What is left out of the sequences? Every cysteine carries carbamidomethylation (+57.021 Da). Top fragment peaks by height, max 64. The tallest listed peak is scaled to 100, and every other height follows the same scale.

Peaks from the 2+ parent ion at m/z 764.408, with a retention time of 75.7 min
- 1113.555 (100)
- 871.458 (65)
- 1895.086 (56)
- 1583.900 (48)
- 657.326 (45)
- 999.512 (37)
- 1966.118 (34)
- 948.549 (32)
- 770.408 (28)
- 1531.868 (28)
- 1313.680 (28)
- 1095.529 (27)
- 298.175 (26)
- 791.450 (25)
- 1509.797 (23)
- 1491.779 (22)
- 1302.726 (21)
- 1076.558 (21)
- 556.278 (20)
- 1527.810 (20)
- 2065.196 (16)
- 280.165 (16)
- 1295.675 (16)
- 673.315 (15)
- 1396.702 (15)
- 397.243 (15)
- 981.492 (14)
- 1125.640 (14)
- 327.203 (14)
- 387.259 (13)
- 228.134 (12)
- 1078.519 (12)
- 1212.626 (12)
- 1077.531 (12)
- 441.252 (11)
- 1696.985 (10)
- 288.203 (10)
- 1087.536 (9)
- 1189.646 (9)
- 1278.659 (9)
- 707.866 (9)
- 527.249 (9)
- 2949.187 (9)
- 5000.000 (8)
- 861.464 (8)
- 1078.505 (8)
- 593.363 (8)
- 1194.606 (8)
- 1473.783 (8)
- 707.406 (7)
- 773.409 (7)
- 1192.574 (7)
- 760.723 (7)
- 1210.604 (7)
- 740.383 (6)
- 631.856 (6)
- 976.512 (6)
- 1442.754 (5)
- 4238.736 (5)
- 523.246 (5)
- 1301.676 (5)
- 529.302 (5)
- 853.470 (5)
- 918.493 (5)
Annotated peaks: 298.175: b_3-H2O | 397.243: b_4-H2O | 441.252: y_3 | 529.302: b_5 | 556.278: y_4 | 657.326: y_5 | 707.866: y_12²⁺ | 740.383: b_7-H2O | 770.408: y_6 | 853.470: b_8-H2O | 871.458: y_7 | 981.492: y_8-H2O | 999.512: y_8 | 1113.555: y_9 | 1194.606: y_10-H2O | 1212.626: y_10 | 1295.675: y_11-H2O | 1313.680: y_11 | 1396.702: y_12-H2O | 1527.810: prec
Proposed peptide: LTTVNQTLTDFFK
How sure: 99%
Mods: none
Theoretical neutral mass: 1526.7981 Da
Matched intensity: 43%
Observed mass: 1526.801 Da
Residues whose order the peaks leave open: F11-K13

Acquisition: The sample under study is from Adineta vaga. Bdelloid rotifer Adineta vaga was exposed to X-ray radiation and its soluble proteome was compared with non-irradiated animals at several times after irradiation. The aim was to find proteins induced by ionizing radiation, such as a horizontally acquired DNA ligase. Sample details: material: whole animal soluble protein extract. Enzyme: trypsin. Analysis was carried out on timsTOF Pro.